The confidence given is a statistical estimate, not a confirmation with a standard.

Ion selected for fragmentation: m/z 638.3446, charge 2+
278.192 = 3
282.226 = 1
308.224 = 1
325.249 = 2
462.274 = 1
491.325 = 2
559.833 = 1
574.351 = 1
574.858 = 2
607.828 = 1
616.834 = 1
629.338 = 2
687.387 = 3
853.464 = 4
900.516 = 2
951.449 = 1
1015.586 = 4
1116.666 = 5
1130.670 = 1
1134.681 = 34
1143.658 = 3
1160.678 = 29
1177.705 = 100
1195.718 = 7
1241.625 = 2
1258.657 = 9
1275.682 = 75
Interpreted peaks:
ion	m/z
prec	1275.68
y9-H3PO4	1015.59
y8-H3PO4	853.46
y6	687.39
y2	278.19
b2	325.25
prec-H2O++	629.34
b4-H3PO4	491.33
b8-H3PO4	900.52
b2-NH3	308.22
y4	462.27
Shortlist:
- R(+6)R(+6)PS(ph)PQPSPR(+6), 90%
PTMs: a heavy SILAC label on R1, a heavy SILAC label on R2, phosphorylation on S4 and a heavy SILAC label on R10 | Molecular formula: C31[13C]18H85N20O17P | Precursor mass error: +0.3 ppm | Protein: Serine/arginine repetitive matrix protein 2 (SRRM2, Q9UQ35) | Residues: 2699-2708 | Observed mass: 1274.675 Da | Order taken from the database: P3-S4, P5-Q6, P7-S8, P9-R10

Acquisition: Sample from Homo sapiens. The digest was prepared with trypsin. Run on Q Exactive HF-X. The software merged each recognised isotope cluster into one peak at charge 1.